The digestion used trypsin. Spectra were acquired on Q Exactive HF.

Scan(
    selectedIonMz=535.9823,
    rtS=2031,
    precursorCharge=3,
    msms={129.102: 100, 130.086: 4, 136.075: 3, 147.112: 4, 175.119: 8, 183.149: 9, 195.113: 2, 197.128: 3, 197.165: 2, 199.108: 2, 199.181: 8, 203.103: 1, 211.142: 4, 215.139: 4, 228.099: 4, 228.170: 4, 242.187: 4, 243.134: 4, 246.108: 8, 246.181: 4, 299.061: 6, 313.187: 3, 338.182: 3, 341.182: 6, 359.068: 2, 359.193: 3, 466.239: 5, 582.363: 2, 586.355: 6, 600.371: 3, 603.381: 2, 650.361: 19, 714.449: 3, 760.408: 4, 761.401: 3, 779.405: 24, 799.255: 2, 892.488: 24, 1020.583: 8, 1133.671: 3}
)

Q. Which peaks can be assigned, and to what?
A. [(175.119, "y1 +R"), (338.182, "y2 +Y"), (466.239, "y3 +Q"), (650.361, "y5 +LA"), (779.405, "y6 +E"), (892.488, "y7 +L"), (1020.583, "y8 +K"), (1133.671, "y9 +L"), (228.170, "b2 +KV"), (586.355, "b6"), (714.449, "b7 +K"), (211.142, "b2-NH3"), (228.099, "internal SGT-H2O"), (246.108, "internal SGT"), (313.187, "internal LAQ"), (359.193, "internal SGTL"), (136.075, "imm(Y)")]

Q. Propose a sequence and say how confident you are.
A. KVSGTLKLELAQYR (almost certain, 99%)

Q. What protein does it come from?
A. ATP synthase subunit alpha (atpA, A0A147ESU5, Microbacterium testaceum), residues 389 to 402 (shared; other genes: 1).

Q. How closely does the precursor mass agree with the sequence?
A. Theoretical m/z 535.9823; mass error 0.0 ppm.